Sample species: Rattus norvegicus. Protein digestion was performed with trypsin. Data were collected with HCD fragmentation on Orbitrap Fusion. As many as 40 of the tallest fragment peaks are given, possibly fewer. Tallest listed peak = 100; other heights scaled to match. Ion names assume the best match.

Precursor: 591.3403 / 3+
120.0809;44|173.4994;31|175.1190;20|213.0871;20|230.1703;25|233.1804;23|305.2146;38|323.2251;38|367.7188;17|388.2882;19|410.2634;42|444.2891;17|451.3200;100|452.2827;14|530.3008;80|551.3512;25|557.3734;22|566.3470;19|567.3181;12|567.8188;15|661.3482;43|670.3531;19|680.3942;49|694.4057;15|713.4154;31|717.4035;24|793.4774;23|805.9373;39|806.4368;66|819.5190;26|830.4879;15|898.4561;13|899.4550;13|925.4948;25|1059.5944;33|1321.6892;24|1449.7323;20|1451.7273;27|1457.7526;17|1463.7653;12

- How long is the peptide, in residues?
  9 residues in total.

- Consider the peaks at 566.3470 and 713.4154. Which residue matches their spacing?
  The gap equals 147.0684 and corresponds to phenylalanine (F), which has a residue mass of 147.0684.

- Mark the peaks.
  451.32	y_1
566.35	y_2
713.42	y_3
925.49	y_5
367.72	b_3^2
1059.59	b_6
530.30	b_6^2
1321.69	b_8
661.35	b_8^2
557.37	b_2-NH3
717.40	b_3-NH3
830.49	b_4-NH3
213.09	internal PD
120.08	immonium F
305.21	cleaved tag

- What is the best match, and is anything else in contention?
  [+304.2071]-RLC[+57.0215]LPDFDK[+304.2071]
Conf.: 99%

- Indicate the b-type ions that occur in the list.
  b3, b6 and b8.

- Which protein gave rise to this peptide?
  Branched-chain-amino-acid aminotransferase, mitochondrial (Bcat2, O35854), residues 134 to 142.

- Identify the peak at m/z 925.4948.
  The ion at m/z 925.4948 is y_5, corresponding to the last 5 residues (PDFDK), charge 1+.